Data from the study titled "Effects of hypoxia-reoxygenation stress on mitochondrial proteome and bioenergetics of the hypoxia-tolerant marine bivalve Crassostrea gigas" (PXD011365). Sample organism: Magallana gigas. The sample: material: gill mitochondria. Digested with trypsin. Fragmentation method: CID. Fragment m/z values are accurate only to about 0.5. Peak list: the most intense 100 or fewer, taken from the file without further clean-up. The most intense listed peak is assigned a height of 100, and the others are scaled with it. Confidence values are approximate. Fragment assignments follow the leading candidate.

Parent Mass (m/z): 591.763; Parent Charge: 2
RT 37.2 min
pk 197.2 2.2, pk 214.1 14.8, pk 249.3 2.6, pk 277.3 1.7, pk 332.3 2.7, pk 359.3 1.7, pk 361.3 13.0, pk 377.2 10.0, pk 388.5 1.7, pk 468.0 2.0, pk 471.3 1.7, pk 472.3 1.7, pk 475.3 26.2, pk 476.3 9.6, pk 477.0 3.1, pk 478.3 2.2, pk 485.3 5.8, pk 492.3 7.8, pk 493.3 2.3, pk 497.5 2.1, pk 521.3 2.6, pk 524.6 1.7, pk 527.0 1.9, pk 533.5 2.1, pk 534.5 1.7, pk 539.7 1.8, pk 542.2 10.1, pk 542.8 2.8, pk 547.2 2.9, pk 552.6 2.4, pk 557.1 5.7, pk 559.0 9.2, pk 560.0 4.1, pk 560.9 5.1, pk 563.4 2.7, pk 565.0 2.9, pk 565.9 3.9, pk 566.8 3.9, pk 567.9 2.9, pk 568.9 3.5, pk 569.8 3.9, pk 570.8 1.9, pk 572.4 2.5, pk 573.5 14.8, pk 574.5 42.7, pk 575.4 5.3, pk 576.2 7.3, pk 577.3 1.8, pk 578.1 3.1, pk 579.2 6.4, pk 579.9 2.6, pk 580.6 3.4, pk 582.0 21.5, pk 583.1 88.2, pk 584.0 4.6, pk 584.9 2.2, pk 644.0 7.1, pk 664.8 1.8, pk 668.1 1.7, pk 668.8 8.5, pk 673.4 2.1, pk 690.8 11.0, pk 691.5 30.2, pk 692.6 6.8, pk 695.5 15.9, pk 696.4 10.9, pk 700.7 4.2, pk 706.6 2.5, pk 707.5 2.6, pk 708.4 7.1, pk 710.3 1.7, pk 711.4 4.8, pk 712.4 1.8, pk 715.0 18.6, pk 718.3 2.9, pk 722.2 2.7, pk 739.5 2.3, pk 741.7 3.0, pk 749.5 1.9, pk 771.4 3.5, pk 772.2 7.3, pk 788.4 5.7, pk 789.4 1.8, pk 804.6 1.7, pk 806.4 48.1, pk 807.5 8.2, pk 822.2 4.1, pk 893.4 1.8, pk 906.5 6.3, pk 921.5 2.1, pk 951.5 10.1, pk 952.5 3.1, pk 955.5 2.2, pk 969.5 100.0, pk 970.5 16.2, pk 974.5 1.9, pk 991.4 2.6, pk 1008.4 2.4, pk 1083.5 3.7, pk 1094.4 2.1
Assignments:
ion	m/z
y2+	361.3
y3+	475.3
y5+	691.5
y6+	806.4
y7+	969.5
y8+	1083.5
y8++	542.2
b2+	214.1
b3+	377.2
b4+	492.3
b6+	708.4
b8+	1008.4
y5-H2O+	673.4
y6-H2O+	788.4
y7-H2O+	951.5
b2-NH3+	197.2
b8-NH3+	991.4
parent-H2O++	583.1
y3+ M+1	476.3
b4+ M+1	493.3
y5+ M+1	692.6
y6+ M+1	807.5
y7+ M+1	970.5
Leading candidate: VNYDTDNWR [99%]
Mods: none; Formula: C51H71N15O18; Monoisotopic mass: 1181.5102 Da; Matched intensity: 54%; Species: Magallana gigas